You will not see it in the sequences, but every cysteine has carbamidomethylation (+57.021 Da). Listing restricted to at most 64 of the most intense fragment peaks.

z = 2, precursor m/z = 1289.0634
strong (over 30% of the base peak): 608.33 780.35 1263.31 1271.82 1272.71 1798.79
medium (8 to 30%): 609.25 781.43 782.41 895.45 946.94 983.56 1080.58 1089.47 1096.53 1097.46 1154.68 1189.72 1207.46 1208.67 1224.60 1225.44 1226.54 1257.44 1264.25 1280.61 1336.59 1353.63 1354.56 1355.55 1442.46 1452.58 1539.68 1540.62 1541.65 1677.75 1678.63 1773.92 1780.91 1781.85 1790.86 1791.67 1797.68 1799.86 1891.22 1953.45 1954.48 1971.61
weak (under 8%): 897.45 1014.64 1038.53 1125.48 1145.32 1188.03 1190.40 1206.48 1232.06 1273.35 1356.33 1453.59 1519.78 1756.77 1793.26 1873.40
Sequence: EAAEMGVVNHSVEQNSDGDAAYQR
Match probability: 90%
Molecular formula: C104H161N33O42S
Precursor error: -2.9 ppm
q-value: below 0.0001
Peak identities: y5 608.33 | y7 780.35 | y8 895.45 | y19-H2O++ 1014.64 | b10 1038.53 | y20++ 1089.47 | y10 1096.53 | a11 1097.46 | b11 1125.48 | y11-NH3 or b12-NH3 1207.46 | b12 or y11 1224.60 | b13-NH3 or y12-NH3 1336.59 | y12 or b13 1353.63 | y13 1452.58 | y13 M+1 1453.59 | y14 1539.68 | y14 M+1 1540.62 | y16 1790.86 | y16 M+1 1791.67 | b17 1797.68

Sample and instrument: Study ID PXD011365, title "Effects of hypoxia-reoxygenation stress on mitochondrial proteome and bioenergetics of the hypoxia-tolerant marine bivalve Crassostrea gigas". Species: Magallana gigas. Sample details: material: gill mitochondria; extract: phosphoprotein-enriched mitochondrial proteins. Proteins were cut into peptides with trypsin. The fragment scans are low resolution (about ±0.5 m/z).